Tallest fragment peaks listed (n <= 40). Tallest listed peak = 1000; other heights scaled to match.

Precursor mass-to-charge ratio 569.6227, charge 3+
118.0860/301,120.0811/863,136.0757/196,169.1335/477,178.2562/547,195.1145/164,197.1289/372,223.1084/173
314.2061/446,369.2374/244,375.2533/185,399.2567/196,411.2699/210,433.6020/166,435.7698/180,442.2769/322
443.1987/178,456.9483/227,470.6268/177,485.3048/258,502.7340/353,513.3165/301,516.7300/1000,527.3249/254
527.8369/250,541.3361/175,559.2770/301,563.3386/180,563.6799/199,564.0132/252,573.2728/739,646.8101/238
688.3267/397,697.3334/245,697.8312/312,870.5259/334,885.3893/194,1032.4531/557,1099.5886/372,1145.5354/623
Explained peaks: y_1 (118.0860), y_3 (314.2061), b_8 (885.3893), b_8++ (443.1987), b_9 (1032.4531), b_9++ (516.7300), b_10 (1145.5354), b_10++ (573.2728), b_11++ (646.8101), b_12++ (697.3334), b_12-H2O++ (688.3267), internal PV-CO (169.1335), internal PP (195.1145), internal PV (197.1289), F immonium (120.0811), b_12++ iso1 (697.8312)
Assignment: AHTHPPDEFLFTPVV
Certainty: fairly high, 90%
Close rivals: nothing close
PTMs: none | Molecular formula: C81H115N19O22 | Error: -0.1 ppm | Intensity explained: 54% | Bond coverage: 6 of 14 | Organism: Homo sapiens | Observed mass: 1705.846 Da | Order taken from the database: A1-E8, P13-V14

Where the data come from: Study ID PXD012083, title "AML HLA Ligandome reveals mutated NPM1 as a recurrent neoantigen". The sample analysed here came from Homo sapiens. Experimental condition: clinical group: acute myeloid leukemia; extract: HLA-bound peptides (immunoprecipitation). No digest: the peptides were measured without adding a protease. MS2 fragmentation method: HCD.